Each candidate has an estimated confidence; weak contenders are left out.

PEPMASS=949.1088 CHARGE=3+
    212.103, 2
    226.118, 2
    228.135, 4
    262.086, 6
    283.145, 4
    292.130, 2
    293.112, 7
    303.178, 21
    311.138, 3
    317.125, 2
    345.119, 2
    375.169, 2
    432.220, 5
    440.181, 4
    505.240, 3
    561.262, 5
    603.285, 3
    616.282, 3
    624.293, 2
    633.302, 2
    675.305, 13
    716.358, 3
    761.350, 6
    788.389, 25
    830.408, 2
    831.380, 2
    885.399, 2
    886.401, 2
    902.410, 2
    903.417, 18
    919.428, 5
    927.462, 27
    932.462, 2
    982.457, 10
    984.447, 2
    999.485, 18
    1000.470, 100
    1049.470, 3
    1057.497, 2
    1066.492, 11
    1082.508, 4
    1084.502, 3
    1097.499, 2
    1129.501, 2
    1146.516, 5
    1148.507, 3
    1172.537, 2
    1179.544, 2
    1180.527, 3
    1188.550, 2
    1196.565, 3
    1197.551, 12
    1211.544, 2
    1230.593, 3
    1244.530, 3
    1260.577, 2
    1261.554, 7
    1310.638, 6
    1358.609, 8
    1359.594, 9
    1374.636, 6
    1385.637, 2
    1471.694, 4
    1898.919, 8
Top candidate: FNKDQQSAFYEILNM[Oxidation]PN[Deamidated]LNEEQR
Confidence: uncertain, 50%
Competing matches: FNKDQQSAFYEILN[Deamidated]M[Oxidation]PNLNEEQR (uncertain, 45%)
Positional isomers that this scan does not fully resolve.
From protein: Immunoglobulin G-binding protein A (spa, P38507)
Neutral mass: 2844.305 Da
Labelled peaks, taking the likeliest candidate: internal LN (228.14), internal NM[Oxidation] (262.09), internal FY-CO (283.15), internal YE (293.11), y2+ (303.18), internal FY (311.14), internal LNM[Oxidation] (375.17), y3+ (432.22), internal FYE (440.18), b4+ (505.24), y4+ (561.26), b5+ (633.30), y5+ (675.31), b6+ (761.35), y6+ (788.39), y7-H2O+ (885.40), b8-NH3+ (902.41), y7+ (903.42), b8+ (919.43), y8-H2O+ (982.46), y8+ (1000.47), b9-NH3+ (1049.47), b9+ (1066.49), y9-H2O+ (1129.50), y10-CH4SO+ (1197.55), b10-H2O+ (1211.54), y10-NH3+ (1244.53), y10+ (1261.55), y11-CH4SO+ (1310.64), b11+ (1358.61), y11+ (1374.64), b12+ (1471.69)

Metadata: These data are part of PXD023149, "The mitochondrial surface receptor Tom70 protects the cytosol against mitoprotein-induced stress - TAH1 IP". Taxon: Saccharomyces cerevisiae. The sample: material: cell lysate; extract: GFP-Trap immunoprecipitate. Proteolytic enzyme: trypsin. The instrument used was Q Exactive HF. Note that fragments of known charge are reported as if singly charged.